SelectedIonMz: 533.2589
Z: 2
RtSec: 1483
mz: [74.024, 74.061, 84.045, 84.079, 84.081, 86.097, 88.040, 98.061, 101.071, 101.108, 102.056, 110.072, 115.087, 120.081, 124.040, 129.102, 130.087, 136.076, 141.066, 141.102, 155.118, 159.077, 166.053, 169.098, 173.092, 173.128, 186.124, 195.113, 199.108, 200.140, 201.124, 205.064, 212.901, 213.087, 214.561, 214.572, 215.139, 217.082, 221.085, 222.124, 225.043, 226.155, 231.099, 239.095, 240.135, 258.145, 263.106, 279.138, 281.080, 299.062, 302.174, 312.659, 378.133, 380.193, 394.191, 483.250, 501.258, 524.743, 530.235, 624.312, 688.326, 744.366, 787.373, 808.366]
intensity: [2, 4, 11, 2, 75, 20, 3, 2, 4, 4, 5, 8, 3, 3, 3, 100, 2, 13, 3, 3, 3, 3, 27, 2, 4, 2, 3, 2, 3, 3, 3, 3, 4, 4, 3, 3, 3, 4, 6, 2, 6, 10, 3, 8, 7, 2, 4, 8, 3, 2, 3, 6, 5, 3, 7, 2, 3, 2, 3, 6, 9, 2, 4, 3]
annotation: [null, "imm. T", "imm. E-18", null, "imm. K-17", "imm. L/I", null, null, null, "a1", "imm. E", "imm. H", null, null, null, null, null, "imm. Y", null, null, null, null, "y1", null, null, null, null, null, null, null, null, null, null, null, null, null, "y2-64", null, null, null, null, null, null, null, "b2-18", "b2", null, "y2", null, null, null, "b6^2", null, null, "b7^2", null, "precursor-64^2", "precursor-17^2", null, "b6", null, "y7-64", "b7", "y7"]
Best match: KEAGTHYIM[+15.9949]
Estimated confidence: very high
Modifications: oxidation on M9; Elemental formula: C46H72N12O15S; Calculated mass: 1064.4961 Da; Error: +6.7 ppm; Explained intensity: 47%; Bond coverage: 4 of 8; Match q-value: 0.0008; Protein match: Zinc finger protein 335 (ZNF335, Q9H4Z2); Position in protein: 919-927; Stretches of unproven order: K1-E2, A3-H6

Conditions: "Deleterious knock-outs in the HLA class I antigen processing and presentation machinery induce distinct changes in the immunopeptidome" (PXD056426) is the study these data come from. Organism of origin: Homo sapiens. The study examines how knocking out single genes of the HLA class I antigen processing and presentation machinery (B2M, TAP1, TAP2, TAPBP, IRF2, PDIA3, ERAP1, GANAB, SPPL3, CANX, CALR) in isogenic HAP1 cells changes the presented immunopeptidome compared with wild type cells. Three biological replicates per clone were immunoprecipitated for HLA-I peptides and measured by DDA and DIA, alongside shotgun proteomics. Recorded for this sample: strain: HAP1; material: cultured cells; extract: HLA class I immunopeptides (W6/32 immunoprecipitation). The samples were not digested with a protease. Instrument and fragmentation method: Q Exactive HF, HCD.